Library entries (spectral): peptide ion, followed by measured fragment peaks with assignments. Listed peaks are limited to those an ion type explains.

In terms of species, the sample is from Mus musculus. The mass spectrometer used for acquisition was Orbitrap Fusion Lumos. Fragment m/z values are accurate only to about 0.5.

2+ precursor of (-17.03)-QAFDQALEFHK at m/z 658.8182
120.22	363	Imm-F
129.11	999	y1-H2O
147.10	622	y1
155.03	293	a2
183.15	290	b2
266.15	344	y2-H2O
284.14	818	y2
302.15	257	a3
330.11	298	b3
373.16	284	y6 2+
414.19	282	y3-NH3
431.25	516	y3
445.20	451	b4
542.24	275	y4-H2O
560.31	549	y4
573.22	288	b5
644.17	417	b6
673.39	518	y5
674.38	256	y5 13C
744.30	879	y6
745.41	310	y6 13C
855.42	296	y7-NH3
987.46	249	y8
Confidence: 99%

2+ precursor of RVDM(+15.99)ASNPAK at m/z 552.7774
129.08	826	a1 or y1-H2O
147.12	583	y1
218.16	97	y2
315.23	430	y3
343.15	82	a3
371.32	207	b3
412.24	102	y4-NH3
518.33	138	b4
589.23	212	b5
676.30	119	b6
790.29	999	b7
791.23	332	b7 13C
958.51	144	b9
Confidence: 99%